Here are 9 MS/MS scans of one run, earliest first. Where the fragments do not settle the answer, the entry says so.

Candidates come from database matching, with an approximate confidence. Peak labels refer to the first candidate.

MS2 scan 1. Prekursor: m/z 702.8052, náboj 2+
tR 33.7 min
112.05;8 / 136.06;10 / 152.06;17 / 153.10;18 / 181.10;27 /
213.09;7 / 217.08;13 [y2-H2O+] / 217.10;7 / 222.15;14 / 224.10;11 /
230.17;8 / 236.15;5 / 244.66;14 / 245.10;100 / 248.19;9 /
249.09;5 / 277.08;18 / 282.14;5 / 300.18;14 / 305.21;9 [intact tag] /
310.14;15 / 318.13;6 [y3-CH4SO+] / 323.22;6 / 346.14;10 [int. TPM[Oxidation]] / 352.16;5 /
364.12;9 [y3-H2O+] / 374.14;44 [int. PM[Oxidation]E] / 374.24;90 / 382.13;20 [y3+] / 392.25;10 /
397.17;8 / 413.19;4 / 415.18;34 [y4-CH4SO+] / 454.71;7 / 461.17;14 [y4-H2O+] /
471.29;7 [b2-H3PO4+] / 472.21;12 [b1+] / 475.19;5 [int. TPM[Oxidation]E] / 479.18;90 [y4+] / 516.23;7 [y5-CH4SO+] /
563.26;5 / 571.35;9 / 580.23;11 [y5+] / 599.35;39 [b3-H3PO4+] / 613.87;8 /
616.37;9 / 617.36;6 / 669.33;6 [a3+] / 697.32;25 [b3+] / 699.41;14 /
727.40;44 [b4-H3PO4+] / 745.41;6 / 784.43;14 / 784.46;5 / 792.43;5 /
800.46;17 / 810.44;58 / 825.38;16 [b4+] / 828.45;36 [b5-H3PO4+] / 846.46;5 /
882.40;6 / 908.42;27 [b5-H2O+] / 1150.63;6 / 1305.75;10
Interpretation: [TMTpro]-S[Phospho]PQQTPM[Oxidation]ES, 99%
Theoretical neutral mass: 1403.5965 Da; Intensity explained: 44%; Bonds covered: 5 of 8; Stretches of unproven order: P2-Q3, M7-S9

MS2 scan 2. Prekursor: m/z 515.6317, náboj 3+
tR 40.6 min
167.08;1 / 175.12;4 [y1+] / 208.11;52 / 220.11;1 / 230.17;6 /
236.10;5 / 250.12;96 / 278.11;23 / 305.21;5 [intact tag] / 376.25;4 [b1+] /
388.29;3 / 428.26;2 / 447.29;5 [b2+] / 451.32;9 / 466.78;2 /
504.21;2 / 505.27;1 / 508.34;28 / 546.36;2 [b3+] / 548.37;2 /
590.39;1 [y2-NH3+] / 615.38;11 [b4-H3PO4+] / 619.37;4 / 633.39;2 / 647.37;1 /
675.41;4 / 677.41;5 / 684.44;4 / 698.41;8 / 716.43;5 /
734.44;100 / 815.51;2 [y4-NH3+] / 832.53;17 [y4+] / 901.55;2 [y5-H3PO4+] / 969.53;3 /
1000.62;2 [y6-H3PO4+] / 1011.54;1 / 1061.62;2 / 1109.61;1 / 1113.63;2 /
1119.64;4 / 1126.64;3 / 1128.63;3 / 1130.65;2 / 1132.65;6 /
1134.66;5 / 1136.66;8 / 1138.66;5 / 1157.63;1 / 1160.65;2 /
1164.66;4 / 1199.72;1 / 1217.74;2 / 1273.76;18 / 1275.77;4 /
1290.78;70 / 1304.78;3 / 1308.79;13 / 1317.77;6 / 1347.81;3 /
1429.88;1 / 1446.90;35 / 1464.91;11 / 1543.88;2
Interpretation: [TMTpro]-AAVS[Phospho]PQK[TMTpro]R, 90%
Theoretical neutral mass: 1543.8733 Da; Intensity explained: 8%; Bonds covered: 5 of 7; Stretches of unproven order: P5-K7

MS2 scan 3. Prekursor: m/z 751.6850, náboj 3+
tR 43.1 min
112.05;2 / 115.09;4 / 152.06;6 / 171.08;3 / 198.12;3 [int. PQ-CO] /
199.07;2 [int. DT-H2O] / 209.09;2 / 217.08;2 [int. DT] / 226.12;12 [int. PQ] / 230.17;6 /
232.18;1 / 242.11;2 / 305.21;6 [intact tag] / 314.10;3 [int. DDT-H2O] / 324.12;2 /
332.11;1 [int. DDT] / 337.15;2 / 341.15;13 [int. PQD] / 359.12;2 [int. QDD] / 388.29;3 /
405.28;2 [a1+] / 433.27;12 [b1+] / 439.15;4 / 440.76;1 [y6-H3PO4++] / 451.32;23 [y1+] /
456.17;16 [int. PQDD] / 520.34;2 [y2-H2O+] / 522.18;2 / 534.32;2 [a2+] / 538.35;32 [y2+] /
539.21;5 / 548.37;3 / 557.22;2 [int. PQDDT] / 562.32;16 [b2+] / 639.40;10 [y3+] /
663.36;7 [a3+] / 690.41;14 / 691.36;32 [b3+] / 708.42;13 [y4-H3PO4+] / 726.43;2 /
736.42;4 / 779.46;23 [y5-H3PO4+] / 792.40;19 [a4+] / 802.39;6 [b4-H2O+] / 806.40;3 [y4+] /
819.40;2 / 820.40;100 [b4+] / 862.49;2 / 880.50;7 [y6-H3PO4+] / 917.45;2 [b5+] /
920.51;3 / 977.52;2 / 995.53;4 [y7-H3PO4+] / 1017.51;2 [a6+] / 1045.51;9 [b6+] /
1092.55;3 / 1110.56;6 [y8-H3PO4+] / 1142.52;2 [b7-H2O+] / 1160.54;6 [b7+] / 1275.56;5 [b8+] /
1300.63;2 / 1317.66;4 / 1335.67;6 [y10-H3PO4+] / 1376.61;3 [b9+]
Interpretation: [TMTpro]-QEEEPQDDTAS[Phospho]TSK[TMTpro], 95%
Theoretical neutral mass: 2252.0343 Da; Intensity explained: 83%; Bonds covered: 13 of 13; Stretches of unproven order: none

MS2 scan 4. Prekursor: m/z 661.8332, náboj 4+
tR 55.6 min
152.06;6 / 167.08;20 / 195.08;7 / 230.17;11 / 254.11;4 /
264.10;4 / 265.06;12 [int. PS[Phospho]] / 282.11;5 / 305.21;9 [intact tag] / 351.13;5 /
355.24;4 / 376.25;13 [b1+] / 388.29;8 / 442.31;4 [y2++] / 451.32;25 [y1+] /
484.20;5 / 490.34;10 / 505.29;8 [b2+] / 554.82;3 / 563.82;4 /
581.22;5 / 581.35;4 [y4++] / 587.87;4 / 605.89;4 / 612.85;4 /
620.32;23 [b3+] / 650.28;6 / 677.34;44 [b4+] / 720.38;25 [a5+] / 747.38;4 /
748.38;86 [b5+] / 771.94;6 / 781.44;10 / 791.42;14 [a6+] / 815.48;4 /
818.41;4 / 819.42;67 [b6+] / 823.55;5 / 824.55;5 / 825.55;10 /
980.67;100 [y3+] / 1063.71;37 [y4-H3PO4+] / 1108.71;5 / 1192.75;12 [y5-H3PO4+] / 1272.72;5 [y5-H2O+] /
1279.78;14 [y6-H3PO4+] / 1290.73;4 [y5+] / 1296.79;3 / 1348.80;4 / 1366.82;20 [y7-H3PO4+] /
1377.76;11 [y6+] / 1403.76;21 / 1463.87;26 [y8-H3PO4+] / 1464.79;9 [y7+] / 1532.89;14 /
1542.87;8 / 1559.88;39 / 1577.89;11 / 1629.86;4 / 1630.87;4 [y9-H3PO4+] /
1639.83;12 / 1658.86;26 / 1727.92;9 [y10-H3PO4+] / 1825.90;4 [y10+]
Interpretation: [TMTpro]-AEDGAAPS[Phospho]PSSET[Phospho]PK[TMTpro]K[TMTpro], 98%
Theoretical neutral mass: 2643.3016 Da; Intensity explained: 65%; Bonds covered: 13 of 15; Stretches of unproven order: P7-P9

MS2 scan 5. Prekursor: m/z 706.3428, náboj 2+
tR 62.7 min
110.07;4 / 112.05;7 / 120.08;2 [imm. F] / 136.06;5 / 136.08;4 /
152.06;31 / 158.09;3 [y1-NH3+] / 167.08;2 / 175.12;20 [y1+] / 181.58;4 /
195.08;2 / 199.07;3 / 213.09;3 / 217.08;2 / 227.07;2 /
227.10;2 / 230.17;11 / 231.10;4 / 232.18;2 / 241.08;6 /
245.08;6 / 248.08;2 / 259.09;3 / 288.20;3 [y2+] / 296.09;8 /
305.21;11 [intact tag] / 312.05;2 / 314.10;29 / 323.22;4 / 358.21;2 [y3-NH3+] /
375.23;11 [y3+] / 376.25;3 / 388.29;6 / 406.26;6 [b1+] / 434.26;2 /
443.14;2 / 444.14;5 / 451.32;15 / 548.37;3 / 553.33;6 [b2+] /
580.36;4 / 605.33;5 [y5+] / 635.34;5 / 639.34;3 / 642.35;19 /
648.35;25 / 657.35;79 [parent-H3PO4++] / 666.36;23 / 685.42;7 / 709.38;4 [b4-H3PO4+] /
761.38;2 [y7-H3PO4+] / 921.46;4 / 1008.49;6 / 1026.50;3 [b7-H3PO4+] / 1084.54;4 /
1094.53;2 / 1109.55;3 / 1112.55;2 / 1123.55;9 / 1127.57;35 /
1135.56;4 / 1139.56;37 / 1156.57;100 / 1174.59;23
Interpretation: [TMTpro]-TFSS[Phospho]TESLR, 55%; [TMTpro]-TFS[Phospho]STESLR, 45%
Same sequence; the site is what is uncertain.

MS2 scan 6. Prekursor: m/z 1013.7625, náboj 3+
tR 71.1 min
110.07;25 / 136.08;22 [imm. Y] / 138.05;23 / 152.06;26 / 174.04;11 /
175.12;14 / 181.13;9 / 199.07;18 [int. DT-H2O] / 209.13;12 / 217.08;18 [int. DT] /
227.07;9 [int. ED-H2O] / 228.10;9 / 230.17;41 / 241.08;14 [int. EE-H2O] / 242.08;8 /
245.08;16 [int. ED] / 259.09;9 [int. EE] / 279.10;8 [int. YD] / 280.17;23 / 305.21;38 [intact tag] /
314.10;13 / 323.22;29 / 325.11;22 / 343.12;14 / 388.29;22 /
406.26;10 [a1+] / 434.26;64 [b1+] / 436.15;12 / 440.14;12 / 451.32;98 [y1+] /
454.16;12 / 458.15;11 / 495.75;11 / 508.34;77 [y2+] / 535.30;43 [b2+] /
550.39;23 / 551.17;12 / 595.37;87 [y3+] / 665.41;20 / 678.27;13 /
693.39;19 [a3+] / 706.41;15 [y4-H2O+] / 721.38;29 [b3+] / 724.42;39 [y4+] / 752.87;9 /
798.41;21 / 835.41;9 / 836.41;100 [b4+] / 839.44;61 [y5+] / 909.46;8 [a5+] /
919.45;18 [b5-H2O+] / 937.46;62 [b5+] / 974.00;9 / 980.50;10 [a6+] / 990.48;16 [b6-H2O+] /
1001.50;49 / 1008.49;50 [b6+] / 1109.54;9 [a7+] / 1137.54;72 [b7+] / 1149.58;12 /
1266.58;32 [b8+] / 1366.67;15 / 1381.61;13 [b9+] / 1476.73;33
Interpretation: [TMTpro]-ETWDTAEEDSGTDS[Phospho]EYDESGK[TMTpro], 55%; [TMTpro]-ETWDTAEEDSGT[Phospho]DSEYDESGK[TMTpro], 20%; [TMTpro]-ETWDTAEEDS[Phospho]GTDSEYDESGK[TMTpro], 15%; [TMTpro]-ETWDTAEEDSGTDSEY[Phospho]DESGK[TMTpro], 5%
Same sequence; the site is what is uncertain.

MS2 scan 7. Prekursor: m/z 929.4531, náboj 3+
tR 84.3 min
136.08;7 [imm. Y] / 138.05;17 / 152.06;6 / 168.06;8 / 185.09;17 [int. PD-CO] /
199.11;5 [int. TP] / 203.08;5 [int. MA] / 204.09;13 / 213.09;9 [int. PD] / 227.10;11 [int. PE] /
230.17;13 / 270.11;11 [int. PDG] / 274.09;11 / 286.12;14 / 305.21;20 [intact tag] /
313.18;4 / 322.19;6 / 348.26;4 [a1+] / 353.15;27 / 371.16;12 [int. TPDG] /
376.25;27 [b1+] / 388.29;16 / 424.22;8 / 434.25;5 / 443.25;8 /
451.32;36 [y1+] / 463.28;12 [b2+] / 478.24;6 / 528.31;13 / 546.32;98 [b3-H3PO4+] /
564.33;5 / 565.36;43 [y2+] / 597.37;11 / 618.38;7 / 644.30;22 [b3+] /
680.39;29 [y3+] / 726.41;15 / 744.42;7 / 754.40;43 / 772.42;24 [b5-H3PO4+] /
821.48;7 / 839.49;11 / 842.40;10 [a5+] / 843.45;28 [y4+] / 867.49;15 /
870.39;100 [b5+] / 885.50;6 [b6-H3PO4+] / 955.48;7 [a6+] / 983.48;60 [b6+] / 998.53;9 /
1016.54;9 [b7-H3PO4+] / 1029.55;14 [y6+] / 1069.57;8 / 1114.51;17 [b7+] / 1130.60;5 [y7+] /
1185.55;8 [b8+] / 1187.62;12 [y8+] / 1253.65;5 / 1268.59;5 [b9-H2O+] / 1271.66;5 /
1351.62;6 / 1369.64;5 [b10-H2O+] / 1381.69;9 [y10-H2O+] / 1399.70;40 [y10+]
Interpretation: [TMTpro]-AST[Phospho]PEIMATTPDGTVSYDNK[TMTpro], 95%
Theoretical neutral mass: 2785.3378 Da; Intensity explained: 69%; Bonds covered: 15 of 19; Stretches of unproven order: P4-E5, P11-D12, V15-S16

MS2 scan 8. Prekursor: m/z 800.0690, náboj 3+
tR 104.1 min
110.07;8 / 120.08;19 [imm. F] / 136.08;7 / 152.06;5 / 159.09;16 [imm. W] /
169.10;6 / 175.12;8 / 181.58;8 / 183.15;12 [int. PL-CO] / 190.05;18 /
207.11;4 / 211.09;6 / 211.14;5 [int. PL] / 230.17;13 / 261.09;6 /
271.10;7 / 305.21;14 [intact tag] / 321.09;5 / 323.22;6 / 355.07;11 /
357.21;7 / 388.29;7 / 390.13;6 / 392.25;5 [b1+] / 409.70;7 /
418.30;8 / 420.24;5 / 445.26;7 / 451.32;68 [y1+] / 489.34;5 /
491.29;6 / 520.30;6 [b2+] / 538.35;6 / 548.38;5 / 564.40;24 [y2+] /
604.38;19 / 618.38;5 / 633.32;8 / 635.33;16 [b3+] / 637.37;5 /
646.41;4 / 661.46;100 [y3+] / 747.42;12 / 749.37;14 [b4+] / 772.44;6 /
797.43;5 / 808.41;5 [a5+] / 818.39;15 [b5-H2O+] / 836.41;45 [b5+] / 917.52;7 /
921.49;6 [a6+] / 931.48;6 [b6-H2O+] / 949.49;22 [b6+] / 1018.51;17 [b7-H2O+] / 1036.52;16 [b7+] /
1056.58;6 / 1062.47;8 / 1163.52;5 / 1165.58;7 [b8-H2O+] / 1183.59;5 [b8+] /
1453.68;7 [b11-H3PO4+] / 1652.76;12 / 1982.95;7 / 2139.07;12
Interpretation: [TMTpro]-SQDNSISFSNS[Phospho]WPLK[TMTpro], 60%; [TMTpro]-SQDNSISFS[Phospho]NSWPLK[TMTpro], 35%
Same sequence; the site is what is uncertain.

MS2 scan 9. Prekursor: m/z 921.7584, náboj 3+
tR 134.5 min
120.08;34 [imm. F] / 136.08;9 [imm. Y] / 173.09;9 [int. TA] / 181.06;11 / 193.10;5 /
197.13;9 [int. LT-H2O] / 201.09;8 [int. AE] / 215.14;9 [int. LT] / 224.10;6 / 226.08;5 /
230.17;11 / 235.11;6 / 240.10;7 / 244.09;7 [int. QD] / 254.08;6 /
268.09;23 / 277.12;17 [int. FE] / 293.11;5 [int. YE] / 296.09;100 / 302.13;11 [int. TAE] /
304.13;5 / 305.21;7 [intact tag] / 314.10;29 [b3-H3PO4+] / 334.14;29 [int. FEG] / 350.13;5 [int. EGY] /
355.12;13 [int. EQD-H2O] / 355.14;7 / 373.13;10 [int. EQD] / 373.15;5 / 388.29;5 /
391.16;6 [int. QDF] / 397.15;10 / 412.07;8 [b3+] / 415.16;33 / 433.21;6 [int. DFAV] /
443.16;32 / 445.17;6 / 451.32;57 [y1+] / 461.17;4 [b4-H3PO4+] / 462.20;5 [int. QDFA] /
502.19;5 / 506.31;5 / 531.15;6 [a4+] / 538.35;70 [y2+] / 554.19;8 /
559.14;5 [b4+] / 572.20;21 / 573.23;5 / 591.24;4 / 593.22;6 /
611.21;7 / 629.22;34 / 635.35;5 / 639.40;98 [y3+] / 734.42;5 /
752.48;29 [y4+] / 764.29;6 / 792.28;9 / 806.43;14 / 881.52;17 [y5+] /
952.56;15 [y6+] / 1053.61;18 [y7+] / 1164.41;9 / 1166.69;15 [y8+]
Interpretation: [Acetyl]-SS[Phospho]DFEGYEQDFAVLTAEITSK[TMTpro], 80%; [Acetyl]-S[Phospho]SDFEGYEQDFAVLTAEITSK[TMTpro], 20%
Same sequence; the site is what is uncertain.

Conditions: The sample is from Mus musculus. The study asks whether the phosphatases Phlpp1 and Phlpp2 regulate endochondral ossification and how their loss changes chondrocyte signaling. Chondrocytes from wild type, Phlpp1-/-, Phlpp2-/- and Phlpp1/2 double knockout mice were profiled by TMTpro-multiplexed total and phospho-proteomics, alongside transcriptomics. Sample conditions: material: chondrocytes; extract: phosphopeptide enriched (Fe-NTA); fraction: 02. Digested with trypsin. Recorded on Orbitrap Fusion Lumos.